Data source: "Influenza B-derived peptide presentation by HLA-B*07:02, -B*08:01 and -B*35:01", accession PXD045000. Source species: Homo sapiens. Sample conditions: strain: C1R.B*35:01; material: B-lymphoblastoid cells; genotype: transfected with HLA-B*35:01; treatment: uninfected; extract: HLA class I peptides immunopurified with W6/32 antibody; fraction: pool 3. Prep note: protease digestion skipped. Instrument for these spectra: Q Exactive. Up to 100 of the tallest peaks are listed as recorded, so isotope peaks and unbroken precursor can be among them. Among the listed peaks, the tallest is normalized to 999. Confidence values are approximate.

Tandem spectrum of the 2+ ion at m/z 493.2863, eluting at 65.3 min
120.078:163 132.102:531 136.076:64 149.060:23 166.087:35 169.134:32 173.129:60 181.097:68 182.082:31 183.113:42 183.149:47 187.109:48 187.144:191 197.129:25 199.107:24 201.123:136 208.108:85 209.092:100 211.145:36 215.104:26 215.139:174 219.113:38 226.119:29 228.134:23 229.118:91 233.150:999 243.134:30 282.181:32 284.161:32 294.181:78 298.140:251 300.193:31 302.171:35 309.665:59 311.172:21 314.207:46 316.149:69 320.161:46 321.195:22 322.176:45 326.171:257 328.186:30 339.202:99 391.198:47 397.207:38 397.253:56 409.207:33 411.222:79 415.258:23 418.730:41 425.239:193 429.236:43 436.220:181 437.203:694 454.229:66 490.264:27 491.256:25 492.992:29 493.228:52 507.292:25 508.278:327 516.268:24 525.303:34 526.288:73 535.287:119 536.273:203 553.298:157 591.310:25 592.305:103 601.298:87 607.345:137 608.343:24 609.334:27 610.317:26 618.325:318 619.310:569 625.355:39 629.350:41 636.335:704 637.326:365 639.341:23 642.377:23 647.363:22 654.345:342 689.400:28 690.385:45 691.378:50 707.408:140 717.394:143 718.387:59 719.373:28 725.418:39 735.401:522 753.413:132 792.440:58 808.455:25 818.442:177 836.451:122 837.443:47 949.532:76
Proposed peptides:
1. QPIDVTVTL [0.99]
Molecular formula: C44H76N10O15
Theoretical neutral mass: 984.5492 Da
Precursor mass error: +9.0 ppm
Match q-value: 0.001
Protein: Piezo-type mechanosensitive ion channel component 1 (PIEZO1, Q92508)
Residues: 2206-2214
Species: Homo sapiens
Neutral mass: 984.558 Da
Peak labels: {"132.102": "y1", "173.129": "int(VT-CO)", "183.113": "int(VT-H2O)", "183.149": "int(PI-CO)", "187.109": "int(DV-CO)", "201.123": "int(VT)", "208.108": "b2-H2O", "209.092": "b2-NH3", "211.145": "int(PI)", "215.104": "int(DV)", "215.139": "y2-H2O", "226.119": "b2", "229.118": "int(ID)", "233.150": "y2", "282.181": "int(VTV-H2O)", "284.161": "int(TVT-H2O)", "298.140": "int(DVT-H2O)", "300.193": "int(VTV)", "302.171": "int(TVT)", "314.207": "y3-H2O", "316.149": "int(DVT)", "321.195": "b3-H2O", "322.176": "b3-NH3", "326.171": "int(PID)", "328.186": "int(IDV)", "339.202": "b3", "415.258": "y4-H2O", "425.239": "int(PIDV)", "429.236": "int(IDVT)", "436.220": "b4-H2O", "437.203": "b4-NH3", "454.229": "b4", "525.303": "a5", "526.288": "int(PIDVT)", "535.287": "b5-H2O", "536.273": "b5-NH3", "553.298": "b5", "625.355": "int(PIDVTV)", "629.350": "y6-H2O", "636.335": "b6-H2O", "647.363": "y6", "654.345": "b6", "725.418": "a7", "735.401": "b7-H2O", "753.413": "b7", "836.451": "b8-H2O"}